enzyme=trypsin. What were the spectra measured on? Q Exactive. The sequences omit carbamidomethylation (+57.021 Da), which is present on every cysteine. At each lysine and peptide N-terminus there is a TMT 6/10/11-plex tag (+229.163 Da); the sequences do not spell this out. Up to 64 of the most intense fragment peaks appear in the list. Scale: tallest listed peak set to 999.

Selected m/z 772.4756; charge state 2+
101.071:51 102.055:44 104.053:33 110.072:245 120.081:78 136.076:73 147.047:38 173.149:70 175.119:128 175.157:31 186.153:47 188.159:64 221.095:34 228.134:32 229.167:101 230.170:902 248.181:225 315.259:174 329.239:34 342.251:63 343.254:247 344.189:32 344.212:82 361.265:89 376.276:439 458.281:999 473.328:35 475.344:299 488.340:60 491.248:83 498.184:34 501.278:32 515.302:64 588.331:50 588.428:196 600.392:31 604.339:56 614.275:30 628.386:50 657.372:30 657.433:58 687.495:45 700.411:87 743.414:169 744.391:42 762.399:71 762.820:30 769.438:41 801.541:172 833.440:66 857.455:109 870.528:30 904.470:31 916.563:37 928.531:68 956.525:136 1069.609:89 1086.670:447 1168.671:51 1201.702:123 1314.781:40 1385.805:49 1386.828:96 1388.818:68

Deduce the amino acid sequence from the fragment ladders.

Precursor record: m/z 772.4756 | charge 2+ | neutral mass 1542.937 Da.

y ladder from the C-terminus, baseline water + proton = 19.018:
y1 376.276: +357.258 = K(+229.16)
y2 475.344: +99.068 = V
y3 588.428: +113.084 = L/I
y4 687.495: +99.067 = V
y5 801.541: +114.046 = N
y6 916.563: +115.022 = D
y8 1086.670: +170.107 = a gap (could be A + V, or G + L/I, in either order)
y9 1201.702: +115.032 = a mass that would fit D
From the final y ion to the whole peptide (MH+): 342.24 = L/I with the terminal +229.16

From the N-terminus, the b series, with one proton (1.007) as its origin:
b1 343.254: +342.247 = L/I with the terminal +229.16
b2 458.281: +115.027 = a mass that would fit D
b3 515.302: +57.021 = G
b4 628.386: +113.084 = L/I
b5 743.414: +115.028 = D
b6 857.455: +114.041 = N
b7 956.525: +99.070 = V
b8 1069.609: +113.084 = L/I
b9 1168.671: +99.062 = V
Subtract the last b ion from the whole peptide (MH+, less water): 357.26 = K(+229.16)

Putting the steps together: L[gap 115.027]GLDNVLVK. This is not a full sequence. I and L are not distinguished.

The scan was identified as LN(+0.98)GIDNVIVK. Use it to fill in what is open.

115.027 Da is N(+0.98), whose residues add up to 115.027.
Its calculated mass is 1542.939 Da, and the precursor gives 1542.937.

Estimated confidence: 99%
What each peak is: [(230.170, "intact tag"), (315.259, "a(1)"), (343.254, "b(1)"), (376.276, "y(1)"), (458.281, "b(2)"), (475.344, "y(2)"), (515.302, "b(3)"), (588.428, "y(3)"), (600.392, "a(4)"), (628.386, "b(4)"), (687.495, "y(4)"), (743.414, "b(5)"), (801.541, "y(5)"), (857.455, "b(6)"), (916.563, "y(6)"), (928.531, "a(7)"), (956.525, "b(7)"), (1069.609, "b(8)"), (1086.670, "y(8)"), (1168.671, "b(9)"), (1201.702, "y(9)")]